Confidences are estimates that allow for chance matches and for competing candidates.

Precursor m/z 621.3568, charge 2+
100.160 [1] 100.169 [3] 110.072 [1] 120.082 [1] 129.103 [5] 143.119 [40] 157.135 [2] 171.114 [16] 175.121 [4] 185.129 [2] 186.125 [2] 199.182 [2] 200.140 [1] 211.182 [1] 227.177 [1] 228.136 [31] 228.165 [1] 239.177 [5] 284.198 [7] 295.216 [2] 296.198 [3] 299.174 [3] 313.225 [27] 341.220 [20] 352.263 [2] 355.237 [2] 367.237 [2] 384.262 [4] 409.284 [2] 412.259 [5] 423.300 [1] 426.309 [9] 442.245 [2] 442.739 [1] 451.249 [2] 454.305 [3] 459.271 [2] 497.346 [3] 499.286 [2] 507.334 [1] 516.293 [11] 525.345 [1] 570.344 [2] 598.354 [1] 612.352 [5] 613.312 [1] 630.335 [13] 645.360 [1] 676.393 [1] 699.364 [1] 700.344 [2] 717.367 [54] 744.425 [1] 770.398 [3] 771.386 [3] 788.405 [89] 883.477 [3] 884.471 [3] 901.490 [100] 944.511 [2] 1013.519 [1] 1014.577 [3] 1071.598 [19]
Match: GIGILASNGGNIR [0.99]
PTMs: none
Monoisotopic mass: 1240.6888 Da
Cleavages seen: 9 of 12
Source protein: 1,3-propanediol dehydrogenase (DEACI_0773, A0A8S0VVU0)
Neutral mass: 1240.699 Da
Ions assigned: 143.119 (a2), 157.135 (internal-LA-CO), 171.114 (b2), 175.121 (y1), 185.129 (internal-LA), 199.182 (internal-IL-CO), 200.140 (a3), 227.177 (internal-IL), 228.136 (b3), 284.198 (internal-IGI), 313.225 (a4), 341.220 (b4), 355.237 (internal-GILA), 426.309 (a5), 442.245 (y4-NH3), 442.739 (y9-NH3 2+), 451.249 (y9 2+), 454.305 (b5), 459.271 (y4), 497.346 (a6), 507.334 (b6-H2O), 516.293 (y5), 525.345 (b6), 612.352 (parent-H2O 2+), 613.312 (y6-NH3), 630.335 (y6), 699.364 (y7-H2O), 700.344 (y7-NH3), 717.367 (y7), 770.398 (y8-H2O), 771.386 (y8-NH3), 788.405 (y8), 883.477 (y9-H2O), 884.471 (y9-NH3), 901.490 (y9), 1014.577 (y10), 1071.598 (y11)

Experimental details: The sample originates from Acididesulfobacillus acetoxydans. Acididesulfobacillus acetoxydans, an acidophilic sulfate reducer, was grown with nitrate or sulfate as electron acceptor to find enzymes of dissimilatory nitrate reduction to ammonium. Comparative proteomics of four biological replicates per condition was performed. The sample: strain: DSM 29876; material: cells; medium: anoxic basal medium with glycerol and yeast extract; time: mid-exponential phase; treatment: sulfate as electron acceptor (20 mM sulfate). Protease: trypsin. Mass spectrometer Orbitrap Exploris 480, fragmentation HCD.